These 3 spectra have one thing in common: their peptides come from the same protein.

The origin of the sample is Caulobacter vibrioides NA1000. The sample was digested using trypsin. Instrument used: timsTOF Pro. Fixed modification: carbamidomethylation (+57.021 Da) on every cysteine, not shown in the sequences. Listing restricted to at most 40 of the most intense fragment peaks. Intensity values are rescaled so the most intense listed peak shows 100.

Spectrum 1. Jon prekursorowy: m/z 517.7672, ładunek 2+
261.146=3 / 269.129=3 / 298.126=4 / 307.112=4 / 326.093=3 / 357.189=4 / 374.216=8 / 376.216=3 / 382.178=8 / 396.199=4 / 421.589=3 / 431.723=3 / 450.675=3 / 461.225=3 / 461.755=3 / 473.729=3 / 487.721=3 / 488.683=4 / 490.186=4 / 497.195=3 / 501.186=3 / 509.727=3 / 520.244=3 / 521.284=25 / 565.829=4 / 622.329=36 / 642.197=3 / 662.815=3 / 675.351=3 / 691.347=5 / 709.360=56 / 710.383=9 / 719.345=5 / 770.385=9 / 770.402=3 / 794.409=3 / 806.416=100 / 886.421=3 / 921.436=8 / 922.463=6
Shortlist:
- IDPSTFQAR (high, 99%)
Ions assigned: 261.146 (y4++); 357.189 (y3-NH3); 374.216 (y3); 461.225 (y8++); 521.284 (y4); 622.329 (y5); 691.347 (y6-H2O); 709.360 (y6); 806.416 (y7); 921.436 (y8)

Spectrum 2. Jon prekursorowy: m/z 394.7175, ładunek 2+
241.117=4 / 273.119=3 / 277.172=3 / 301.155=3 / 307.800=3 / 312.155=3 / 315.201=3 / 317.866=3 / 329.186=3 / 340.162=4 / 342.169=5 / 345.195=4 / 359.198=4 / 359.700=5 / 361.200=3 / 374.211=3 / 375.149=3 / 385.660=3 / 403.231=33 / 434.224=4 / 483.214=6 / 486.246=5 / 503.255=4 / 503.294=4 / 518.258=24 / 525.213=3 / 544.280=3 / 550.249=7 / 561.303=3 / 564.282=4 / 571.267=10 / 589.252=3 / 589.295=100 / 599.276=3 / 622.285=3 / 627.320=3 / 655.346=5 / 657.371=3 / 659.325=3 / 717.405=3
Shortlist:
- AKADLDR (fairly high, 95%)
Ions assigned: 273.119 (y2-NH3); 359.198 (y6++); 403.231 (y3); 518.258 (y4); 589.295 (y5)

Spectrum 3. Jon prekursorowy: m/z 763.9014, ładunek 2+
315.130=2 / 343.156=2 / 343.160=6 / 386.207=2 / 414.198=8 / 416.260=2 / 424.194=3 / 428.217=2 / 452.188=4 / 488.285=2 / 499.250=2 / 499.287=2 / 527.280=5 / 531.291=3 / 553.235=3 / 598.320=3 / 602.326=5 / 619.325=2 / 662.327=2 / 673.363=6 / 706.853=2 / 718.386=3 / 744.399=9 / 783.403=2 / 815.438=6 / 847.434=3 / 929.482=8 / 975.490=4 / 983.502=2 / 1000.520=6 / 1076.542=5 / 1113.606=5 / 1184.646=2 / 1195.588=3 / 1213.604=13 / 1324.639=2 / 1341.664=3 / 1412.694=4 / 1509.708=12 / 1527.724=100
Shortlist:
- VDQAIANAAAADAAVR (high, 99%)
Ions assigned: 343.160 (b3); 386.207 (a4); 414.198 (b4); 416.260 (y4); 428.217 (internal-DQAI); 499.287 (a5); 527.280 (b5); 531.291 (y5); 598.320 (b6); 602.326 (y6); 673.363 (y7); 744.399 (y8); 783.403 (b8); 815.438 (y9); 929.482 (y10); 983.502 (y11-NH3); 1000.520 (y11); 1113.606 (y12); 1184.646 (y13)
Looks chimeric with: DAQHTQEVMEALR/2 at m/z 764.37, with 315.130 (b3); 452.188 (b4); 488.285 (y4); 553.235 (b5); 619.325 (y5); 847.434 (y7); 975.490 (y8); 1076.542 (y9); 1213.604 (y10); 1341.664 (y11); 1412.694 (y12)

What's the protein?
Multidrug resistance protein A, efflux pump (CCNA_03830, A0A0H3CCL9).

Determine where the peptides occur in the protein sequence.
IDPSTFQAR (81-89), VDQAIANAAAADAAVR (90-105), AKADLDR (135-141).

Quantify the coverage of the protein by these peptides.
Coverage by residue: 32 of 369 (9%).